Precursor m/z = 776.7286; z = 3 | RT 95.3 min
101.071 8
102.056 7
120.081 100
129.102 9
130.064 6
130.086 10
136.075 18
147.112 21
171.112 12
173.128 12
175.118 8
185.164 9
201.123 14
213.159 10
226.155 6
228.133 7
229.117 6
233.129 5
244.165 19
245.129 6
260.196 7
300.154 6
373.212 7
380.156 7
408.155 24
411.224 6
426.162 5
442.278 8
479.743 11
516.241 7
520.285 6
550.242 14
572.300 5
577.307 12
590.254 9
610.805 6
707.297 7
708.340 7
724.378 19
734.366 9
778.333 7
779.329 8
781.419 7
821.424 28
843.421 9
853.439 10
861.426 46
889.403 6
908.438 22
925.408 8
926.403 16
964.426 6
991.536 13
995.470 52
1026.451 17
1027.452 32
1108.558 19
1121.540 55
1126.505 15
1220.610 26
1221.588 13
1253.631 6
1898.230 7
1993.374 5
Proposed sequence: no reliable match

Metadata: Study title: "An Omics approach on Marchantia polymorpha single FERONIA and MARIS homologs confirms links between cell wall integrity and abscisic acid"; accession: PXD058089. Source species: Marchantia polymorpha. Experimental condition: run type: fraction series; material: thallus with rhizoids; pooled conditions: Tak-1, Tak-2, Mpfer-1, Mpmri-1; extract: strong cation exchange fractionation; fraction: SCX fraction 7. Digestion of the proteins employed trypsin. Data were collected with HCD fragmentation on Q Exactive Plus.